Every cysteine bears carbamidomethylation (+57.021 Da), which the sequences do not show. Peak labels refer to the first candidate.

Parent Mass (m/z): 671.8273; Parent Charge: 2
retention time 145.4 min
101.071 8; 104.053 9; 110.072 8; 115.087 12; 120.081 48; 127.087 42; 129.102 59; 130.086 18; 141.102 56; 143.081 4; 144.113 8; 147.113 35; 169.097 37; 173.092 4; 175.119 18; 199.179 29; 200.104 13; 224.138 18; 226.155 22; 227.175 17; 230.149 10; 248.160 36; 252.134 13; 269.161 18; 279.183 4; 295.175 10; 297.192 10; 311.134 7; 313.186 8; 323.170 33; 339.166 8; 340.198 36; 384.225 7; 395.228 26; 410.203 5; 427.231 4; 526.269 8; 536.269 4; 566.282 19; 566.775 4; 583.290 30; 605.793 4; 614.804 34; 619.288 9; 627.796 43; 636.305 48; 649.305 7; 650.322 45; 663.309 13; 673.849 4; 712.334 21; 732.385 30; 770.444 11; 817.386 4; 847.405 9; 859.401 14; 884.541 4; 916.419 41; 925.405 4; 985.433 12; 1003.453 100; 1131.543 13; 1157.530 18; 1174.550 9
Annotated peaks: 104.053 = M immonium, 120.081 = F immonium, 129.102 = y1-H2O, 130.086 = y1-NH3, 147.113 = y1, 226.155 = int. PK, 230.149 = y2-H2O, 248.160 = y2, 295.175 = int. PKS-H2O, 313.186 = int. PKS, 323.170 = b3-NH3, 340.198 = b3, 395.228 = y3, 410.203 = b4-NH3, 427.231 = b4, 526.269 = y4, 566.282 = y10^2+, 583.290 = y5, 614.804 = y11^2+, 663.309 = p-NH3^2+, 712.334 = y6, 817.386 = b8, 859.401 = y7, 916.419 = y8, 1003.453 = y9, 1131.543 = y10
Rank 1: (+43.01)-APKSGFEGMFTK
Match confidence: secure
Matched intensity: 52% | Backbone bonds with an ion: 11 of 11 | Protein: E3 SUMO-protein ligase RanBP2 (RANBP2, P49792) | Species: Homo sapiens

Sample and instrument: The sample was taken from Homo sapiens. Conditions of this sample: strain: LoVo. Proteolysis was carried out with trypsin. Peptide fragmentation: HCD.